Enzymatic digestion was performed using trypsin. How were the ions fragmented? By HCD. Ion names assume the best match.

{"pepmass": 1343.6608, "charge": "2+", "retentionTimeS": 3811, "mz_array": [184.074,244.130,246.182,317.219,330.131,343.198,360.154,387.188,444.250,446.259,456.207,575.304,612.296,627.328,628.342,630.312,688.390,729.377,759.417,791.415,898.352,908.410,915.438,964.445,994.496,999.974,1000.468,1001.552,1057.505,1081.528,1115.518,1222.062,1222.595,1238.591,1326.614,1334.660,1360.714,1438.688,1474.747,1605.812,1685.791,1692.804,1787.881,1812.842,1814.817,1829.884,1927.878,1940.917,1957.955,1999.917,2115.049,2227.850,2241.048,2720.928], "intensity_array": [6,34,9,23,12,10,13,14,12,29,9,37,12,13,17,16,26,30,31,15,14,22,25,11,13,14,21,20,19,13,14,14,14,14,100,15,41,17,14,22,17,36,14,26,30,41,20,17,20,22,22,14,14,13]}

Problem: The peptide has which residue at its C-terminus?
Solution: The residue is lysine (K).

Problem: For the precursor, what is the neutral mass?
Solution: A neutral mass of 2685.307 Da follows from (m/z − 1.00728) × 2.

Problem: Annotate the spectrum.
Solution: 244.130 is b3 | 246.182 is y2 | 317.219 is y3 | 330.131 is int EEA | 343.198 is b4 | 360.154 is int PFD | 387.188 is int VTEG | 444.250 is b5 | 446.259 is y4 | 575.304 is y5 | 612.296 is b7-H2O | 630.312 is b7 | 688.390 is y6 | 729.377 is b8 | 759.417 is y7 | 915.438 is y16 2+ | 964.445 is b18 2+ | 994.496 is b10 | 999.974 is b19 2+ | 1000.468 is b19 2+ iso1 | 1001.552 is y9 | 1057.505 is y19 2+ | 1081.528 is b11 | 1326.614 is b13 | 1334.660 is precursor-H2O 2+ | 1360.714 is y12 | 1474.747 is y13 | 1605.812 is y14 | 1685.791 is b16 | 1692.804 is y15 | 1812.842 is y16-NH3 | 1814.817 is b17 | 1829.884 is y16 | 1927.878 is b18 | 1940.917 is y17-NH3 | 1957.955 is y17 | 2241.048 is b21

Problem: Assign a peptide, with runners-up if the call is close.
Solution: {"SGVVTEGVQHSMNPFDEIALEEAVK": "near certain"}

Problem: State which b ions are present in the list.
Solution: b3, b4, b5, b7, b8, b10, b11, b13, b16, b17, b18, b19 and b21.

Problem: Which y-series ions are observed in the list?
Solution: y2, y3, y4, y5, y6, y7, y9, y12, y13, y14, y15, y16, y17 and y19.